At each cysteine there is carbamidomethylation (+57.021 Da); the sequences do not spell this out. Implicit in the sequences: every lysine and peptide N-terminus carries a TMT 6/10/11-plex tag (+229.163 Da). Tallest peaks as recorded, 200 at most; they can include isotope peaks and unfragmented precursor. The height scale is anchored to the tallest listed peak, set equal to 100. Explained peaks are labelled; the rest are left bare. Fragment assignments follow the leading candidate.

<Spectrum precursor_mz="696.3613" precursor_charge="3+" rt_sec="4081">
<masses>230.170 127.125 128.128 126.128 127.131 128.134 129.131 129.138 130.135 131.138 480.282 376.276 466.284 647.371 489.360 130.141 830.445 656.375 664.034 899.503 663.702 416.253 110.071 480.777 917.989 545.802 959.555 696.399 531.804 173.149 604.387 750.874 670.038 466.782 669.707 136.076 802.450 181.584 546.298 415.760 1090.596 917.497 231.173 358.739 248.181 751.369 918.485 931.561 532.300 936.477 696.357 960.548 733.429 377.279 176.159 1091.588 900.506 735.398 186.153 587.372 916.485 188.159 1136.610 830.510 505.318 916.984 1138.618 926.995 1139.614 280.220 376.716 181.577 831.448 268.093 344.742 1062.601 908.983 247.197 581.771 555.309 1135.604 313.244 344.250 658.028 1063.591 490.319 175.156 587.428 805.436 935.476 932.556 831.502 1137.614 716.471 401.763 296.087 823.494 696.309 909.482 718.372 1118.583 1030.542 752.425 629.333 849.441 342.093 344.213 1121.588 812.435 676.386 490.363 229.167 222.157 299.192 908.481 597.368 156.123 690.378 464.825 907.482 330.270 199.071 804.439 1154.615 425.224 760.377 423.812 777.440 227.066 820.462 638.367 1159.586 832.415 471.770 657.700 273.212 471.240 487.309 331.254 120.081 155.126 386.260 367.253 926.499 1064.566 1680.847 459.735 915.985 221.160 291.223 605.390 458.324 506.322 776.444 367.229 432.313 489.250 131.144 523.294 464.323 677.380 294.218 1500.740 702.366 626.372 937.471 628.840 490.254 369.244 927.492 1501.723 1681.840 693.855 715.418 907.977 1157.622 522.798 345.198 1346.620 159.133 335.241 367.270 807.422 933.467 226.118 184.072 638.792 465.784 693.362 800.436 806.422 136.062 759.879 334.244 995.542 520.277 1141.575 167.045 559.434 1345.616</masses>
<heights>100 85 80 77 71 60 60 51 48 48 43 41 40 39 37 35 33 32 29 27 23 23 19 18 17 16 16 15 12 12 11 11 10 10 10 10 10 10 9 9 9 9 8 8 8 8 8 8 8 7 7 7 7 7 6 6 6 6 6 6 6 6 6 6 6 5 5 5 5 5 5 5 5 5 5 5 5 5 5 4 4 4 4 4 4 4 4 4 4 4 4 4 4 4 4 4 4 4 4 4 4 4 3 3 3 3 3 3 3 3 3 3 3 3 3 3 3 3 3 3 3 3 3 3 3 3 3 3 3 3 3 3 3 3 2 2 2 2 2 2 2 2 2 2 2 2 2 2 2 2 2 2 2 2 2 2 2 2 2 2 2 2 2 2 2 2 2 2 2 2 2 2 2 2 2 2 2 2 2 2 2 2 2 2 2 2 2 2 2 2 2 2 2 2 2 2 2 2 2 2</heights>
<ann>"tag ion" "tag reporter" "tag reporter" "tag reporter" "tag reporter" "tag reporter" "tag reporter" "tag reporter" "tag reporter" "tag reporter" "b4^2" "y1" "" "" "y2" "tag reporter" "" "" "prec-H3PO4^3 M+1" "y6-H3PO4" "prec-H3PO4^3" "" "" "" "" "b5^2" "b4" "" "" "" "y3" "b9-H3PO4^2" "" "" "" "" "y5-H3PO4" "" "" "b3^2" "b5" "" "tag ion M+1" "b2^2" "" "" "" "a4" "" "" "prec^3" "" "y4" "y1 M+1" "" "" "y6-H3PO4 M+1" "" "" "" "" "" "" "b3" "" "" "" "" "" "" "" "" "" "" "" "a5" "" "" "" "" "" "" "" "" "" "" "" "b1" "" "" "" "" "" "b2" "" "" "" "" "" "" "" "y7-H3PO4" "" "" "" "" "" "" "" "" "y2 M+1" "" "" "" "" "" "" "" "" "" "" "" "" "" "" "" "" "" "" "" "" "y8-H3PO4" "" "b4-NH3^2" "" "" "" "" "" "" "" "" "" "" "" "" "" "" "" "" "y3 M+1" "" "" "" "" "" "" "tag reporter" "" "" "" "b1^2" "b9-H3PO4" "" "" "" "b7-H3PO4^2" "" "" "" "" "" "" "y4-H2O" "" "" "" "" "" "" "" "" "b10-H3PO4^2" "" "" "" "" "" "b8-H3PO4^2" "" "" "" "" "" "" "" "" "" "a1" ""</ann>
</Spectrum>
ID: KENEMPS[Phospho]EDLK, probability 99%
Modified residues: phosphorylation on S7 | Chemical formula: C78[13C]12H151N17[15N]3O31PS | Calculated mass: 2086.0626 Da | Matched intensity: 59% | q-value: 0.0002 | Protein: RNA helicase (PF3D7_1459000, Q8IKP1) | Position in protein: 162-172 | Protein's organism: Plasmodium falciparum

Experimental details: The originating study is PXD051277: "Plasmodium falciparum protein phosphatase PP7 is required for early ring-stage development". This one is from Plasmodium falciparum 3D7. Conditions of this sample: strain: 3D7 DiCre PP7-HA:loxP; material: schizonts (saponin-lysed parasite pellet); medium: RPMI 1640 with Albumax II in human erythrocytes; extract: SMOAC phosphopeptide enrichment, basic reversed-phase fractionation; tmt channels: vehicle (DMSO) vs rapamycin-induced PP7 disruption, 5 each; fraction: fraction 4. Proteins were cut into peptides with trypsin. Instrument used: Orbitrap Eclipse. Fragmentation used: HCD.